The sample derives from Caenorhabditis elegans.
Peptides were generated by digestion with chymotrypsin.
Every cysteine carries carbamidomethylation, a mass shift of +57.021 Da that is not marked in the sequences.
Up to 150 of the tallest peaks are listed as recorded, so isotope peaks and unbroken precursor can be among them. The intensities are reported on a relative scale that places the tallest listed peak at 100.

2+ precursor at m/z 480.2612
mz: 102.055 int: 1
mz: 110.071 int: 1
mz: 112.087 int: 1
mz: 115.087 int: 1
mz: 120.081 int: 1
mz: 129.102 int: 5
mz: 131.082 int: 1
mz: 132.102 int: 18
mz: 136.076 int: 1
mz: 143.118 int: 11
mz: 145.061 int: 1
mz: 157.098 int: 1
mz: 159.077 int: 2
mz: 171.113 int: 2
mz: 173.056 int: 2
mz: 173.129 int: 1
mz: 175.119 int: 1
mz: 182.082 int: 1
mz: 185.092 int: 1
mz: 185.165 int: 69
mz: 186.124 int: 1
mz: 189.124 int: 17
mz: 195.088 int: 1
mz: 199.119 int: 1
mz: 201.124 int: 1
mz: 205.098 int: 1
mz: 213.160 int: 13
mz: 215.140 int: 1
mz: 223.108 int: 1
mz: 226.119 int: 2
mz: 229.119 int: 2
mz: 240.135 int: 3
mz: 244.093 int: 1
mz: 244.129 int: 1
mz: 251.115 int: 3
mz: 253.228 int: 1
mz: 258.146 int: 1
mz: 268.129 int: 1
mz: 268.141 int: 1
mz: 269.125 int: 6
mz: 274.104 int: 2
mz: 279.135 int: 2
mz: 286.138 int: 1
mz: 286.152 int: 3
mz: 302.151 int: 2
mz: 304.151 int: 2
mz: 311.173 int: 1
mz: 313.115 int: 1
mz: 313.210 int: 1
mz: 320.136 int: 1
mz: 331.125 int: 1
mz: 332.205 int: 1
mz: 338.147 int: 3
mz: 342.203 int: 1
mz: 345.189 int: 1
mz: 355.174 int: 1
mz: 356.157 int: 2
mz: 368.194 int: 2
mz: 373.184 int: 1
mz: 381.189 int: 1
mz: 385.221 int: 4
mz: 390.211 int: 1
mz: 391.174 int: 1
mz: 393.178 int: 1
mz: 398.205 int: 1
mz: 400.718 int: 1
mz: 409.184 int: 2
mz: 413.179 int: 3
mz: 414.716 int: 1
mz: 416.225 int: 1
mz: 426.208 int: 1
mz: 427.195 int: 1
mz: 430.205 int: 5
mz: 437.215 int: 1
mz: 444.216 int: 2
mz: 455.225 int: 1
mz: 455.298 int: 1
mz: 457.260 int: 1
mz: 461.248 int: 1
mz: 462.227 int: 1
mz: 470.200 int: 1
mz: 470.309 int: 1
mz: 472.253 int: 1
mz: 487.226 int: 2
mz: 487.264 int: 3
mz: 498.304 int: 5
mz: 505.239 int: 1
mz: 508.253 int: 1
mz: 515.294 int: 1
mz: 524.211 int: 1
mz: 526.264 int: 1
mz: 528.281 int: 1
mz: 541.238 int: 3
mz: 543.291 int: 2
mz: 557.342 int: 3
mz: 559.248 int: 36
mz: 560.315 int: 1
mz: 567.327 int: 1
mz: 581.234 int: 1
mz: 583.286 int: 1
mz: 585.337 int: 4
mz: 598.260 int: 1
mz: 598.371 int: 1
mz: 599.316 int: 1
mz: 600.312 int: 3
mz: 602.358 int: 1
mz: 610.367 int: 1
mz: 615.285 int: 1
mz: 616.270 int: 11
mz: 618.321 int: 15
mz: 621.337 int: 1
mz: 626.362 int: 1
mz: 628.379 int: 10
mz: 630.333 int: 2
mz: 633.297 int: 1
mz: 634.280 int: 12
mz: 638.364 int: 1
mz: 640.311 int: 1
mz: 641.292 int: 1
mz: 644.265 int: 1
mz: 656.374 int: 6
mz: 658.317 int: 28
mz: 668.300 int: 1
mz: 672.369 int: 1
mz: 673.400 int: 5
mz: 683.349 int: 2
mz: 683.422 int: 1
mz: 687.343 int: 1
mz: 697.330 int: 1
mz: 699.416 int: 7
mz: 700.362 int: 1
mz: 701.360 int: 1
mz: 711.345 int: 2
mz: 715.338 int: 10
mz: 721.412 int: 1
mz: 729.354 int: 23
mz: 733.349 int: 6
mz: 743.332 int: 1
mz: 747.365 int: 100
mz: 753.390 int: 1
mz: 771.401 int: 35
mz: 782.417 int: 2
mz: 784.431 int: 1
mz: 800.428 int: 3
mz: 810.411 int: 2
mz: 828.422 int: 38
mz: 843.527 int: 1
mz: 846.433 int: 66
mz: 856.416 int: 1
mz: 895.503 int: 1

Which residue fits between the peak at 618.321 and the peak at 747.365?
With a residue mass of 129.043, glutamate (E) matches the gap of 129.044.

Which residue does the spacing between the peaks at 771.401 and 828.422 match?
Observed 57.021, residue mass 57.021, matched to glycine (G).

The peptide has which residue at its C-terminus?
Leucine or isoleucine (L/I)

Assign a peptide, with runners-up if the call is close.
IVERSADGL
Certainty: 99%

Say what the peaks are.
132.102 (y1 +L), 189.124 (y2 +G), 304.151 (y3 +D), 618.321 (y6 +RSA), 747.365 (y7 +E), 846.433 (y8 +V), 213.160 (b2 +IV), 342.203 (b3 +E), 498.304 (b4 +R), 585.337 (b5 +S), 656.374 (b6 +A), 771.401 (b7 +D), 828.422 (b8 +G), 414.716 (b8++), 171.113 (y2-H2O), 286.138 (y3-H2O), 600.312 (y6-H2O), 729.354 (y7-H2O), 567.327 (b5-H2O), 638.364 (b6-H2O), 753.390 (b7-H2O), 810.411 (b8-H2O), 185.165 (a2), 470.309 (a4), 557.342 (a5), 628.379 (a6), 800.428 (a8), 131.082 (int. SA-CO), 145.061 (int. DG-CO), 159.077 (int. SA), 173.056 (int. DG), 201.124 (int. VE-CO), 229.119 (int. VE), 244.093 (int. ADG), 268.141 (int. ER-H2O), 274.104 (int. SAD), 286.152 (int. ER), 331.125 (int. SADG), 355.174 (int. ERS-H2O), 373.184 (int. ERS), 385.221 (int. VER), 430.205 (int. RSAD), 472.253 (int. VERS), 102.055 (imm. E), 112.087 (imm. R-NH3)

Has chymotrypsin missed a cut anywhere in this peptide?
None were missed.

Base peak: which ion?
You are looking at y7 at m/z 747.365, which corresponds to the last 7 residues (ERSADGL), charge 1+.